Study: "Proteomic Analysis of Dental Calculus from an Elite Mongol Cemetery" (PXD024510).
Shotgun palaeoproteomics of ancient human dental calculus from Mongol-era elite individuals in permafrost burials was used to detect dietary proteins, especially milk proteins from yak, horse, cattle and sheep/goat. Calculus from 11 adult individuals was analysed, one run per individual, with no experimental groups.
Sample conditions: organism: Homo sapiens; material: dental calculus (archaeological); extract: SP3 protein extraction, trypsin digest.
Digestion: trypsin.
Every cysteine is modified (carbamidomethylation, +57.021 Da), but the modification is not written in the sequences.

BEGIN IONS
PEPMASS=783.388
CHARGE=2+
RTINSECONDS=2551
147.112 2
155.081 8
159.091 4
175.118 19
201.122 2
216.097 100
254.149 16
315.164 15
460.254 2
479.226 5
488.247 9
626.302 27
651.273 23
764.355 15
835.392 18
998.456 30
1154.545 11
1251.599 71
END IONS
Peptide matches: {"TNVPGVYAIGDCTAK": "secure"}
PTMs: only the fixed ones | Formula: C67H108N18O23S | Calculated monoisotopic mass: 1564.7555 Da | Matched intensity: 93% | Precursor neutral mass: 1564.761 Da | Stretches of unproven order: T1-N2, G5-V6, G10-D11, C12-A14
Fragment matches: y1 = 147.112 | PG internal = 155.081 | y2-NH3 = 201.122 | b2 = 216.097 | VPG internal = 254.149 | b3 = 315.164 | y4 = 479.226 | PGVYA internal = 488.247 | y12 2+ = 626.302 | y6 = 651.273 | y7 = 764.355 | y8 = 835.392 | y9 = 998.456 | y11 = 1154.545 | y12 = 1251.599